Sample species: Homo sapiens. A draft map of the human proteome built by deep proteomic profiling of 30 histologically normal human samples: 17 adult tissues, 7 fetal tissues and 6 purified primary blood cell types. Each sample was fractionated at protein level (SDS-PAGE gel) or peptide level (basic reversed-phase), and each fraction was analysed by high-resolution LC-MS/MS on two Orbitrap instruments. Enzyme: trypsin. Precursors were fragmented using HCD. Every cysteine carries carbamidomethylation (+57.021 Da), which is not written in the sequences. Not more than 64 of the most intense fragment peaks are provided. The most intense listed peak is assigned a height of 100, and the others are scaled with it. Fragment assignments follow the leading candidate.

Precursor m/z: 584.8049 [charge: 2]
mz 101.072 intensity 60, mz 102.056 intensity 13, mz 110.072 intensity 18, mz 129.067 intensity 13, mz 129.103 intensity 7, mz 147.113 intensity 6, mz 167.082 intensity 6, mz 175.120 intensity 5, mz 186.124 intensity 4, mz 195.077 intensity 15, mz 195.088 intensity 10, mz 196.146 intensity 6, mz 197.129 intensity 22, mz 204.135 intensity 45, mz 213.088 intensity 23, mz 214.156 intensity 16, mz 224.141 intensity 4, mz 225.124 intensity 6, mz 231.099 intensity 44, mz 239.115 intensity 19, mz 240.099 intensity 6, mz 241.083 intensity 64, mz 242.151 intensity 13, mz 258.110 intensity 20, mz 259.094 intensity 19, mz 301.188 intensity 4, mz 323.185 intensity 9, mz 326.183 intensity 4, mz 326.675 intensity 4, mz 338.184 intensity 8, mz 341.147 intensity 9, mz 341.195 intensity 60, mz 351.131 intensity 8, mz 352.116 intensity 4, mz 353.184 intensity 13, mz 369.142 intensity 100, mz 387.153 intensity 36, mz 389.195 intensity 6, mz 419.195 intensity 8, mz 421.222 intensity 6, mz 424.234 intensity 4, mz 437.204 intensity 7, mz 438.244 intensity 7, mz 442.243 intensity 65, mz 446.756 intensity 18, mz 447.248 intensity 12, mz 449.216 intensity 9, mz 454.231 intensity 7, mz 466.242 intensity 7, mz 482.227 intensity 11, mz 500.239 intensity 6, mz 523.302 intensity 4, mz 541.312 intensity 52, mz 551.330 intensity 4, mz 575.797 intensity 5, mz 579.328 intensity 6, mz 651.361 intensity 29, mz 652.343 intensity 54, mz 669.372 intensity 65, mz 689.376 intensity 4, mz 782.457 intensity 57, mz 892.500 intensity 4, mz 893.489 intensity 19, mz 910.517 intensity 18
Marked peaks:
147.11	y(1) +K
204.14	y(2) +G
341.20	y(3) +H
442.24	y(4) +T
541.31	y(5) +V
669.37	y(6) +Q
782.46	y(7) +I
910.52	y(8) +Q
259.09	b(2) +Q(deam)E
387.15	b(3) +Q
500.24	b(4) +I
129.10	y(1)-H2O
186.12	y(2)-H2O
323.19	y(3)-H2O
424.23	y(4)-H2O
523.30	y(5)-H2O
651.36	y(6)-H2O
652.34	y(6)-NH3
326.18	y(6)-H2O++
326.68	y(6)-NH3++
892.50	y(8)-H2O
893.49	y(8)-NH3
446.76	y(8)-H2O++
447.25	y(8)-NH3++
241.08	b(2)-H2O
369.14	b(3)-H2O
482.23	b(4)-H2O
102.06	a(1)
231.10	a(2)
575.80	parent-H2O++
195.09	int HG
214.16	int QI-CO
239.12	int TH
240.10	int EQ-H2O
242.15	int QI
258.11	int EQ
338.18	int VTH
466.24	int QVTH
101.07	imm. Q
110.07	imm. H
Suggested sequence: Q(deam)EQIQVTHGK, firm
Elemental formula: C49H81N15O18; Monoisotopic mass: 1167.5884 Da; Error: +5.9 ppm; Share of listed intensity explained: 84%; Bonds covered: 8 of 9; Protein: Titin (TTN, Q8WZ42); Precursor neutral mass: 1167.595 Da; Order not shown by the fragments: Q1-E2